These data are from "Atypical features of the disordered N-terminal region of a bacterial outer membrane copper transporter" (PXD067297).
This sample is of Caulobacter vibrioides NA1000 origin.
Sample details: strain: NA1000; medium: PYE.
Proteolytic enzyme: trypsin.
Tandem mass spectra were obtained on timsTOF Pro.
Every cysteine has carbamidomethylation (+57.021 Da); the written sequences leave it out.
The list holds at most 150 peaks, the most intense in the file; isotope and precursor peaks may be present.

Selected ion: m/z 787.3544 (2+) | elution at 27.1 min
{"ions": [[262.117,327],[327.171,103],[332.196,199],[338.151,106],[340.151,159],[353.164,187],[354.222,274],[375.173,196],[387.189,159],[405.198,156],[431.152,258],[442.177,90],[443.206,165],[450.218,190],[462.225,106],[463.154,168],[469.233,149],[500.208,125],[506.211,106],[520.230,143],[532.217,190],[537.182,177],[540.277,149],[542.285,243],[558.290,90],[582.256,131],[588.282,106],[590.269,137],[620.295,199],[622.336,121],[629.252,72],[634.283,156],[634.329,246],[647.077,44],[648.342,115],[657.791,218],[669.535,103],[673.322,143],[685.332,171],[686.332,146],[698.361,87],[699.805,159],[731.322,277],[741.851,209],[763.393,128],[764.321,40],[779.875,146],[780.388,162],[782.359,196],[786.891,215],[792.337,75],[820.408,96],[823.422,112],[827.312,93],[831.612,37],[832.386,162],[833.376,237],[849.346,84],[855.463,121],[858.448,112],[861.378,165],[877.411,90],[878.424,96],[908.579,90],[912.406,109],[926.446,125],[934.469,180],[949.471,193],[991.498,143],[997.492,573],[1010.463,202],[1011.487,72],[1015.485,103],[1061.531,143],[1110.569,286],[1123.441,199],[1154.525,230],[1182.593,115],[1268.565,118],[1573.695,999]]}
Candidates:
* ASFNGSVEYVDEEK	90%
Formula: C68H100N16O27
Error: -0.1 ppm
Intensity explained: 18%
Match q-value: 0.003
From protein: Transcription termination/antitermination protein NusG (nusG, A0A0H3CCY8)
Residues: 145-158
Precursor neutral mass: 1572.694 Da
Peak identities: y3-H2O = 387.189, y3 = 405.198, y4 = 520.230, y12-NH3(2+) = 699.805, y6 = 782.359, y8 = 1010.463, y10 = 1154.525, y11 = 1268.565, precursor = 1573.695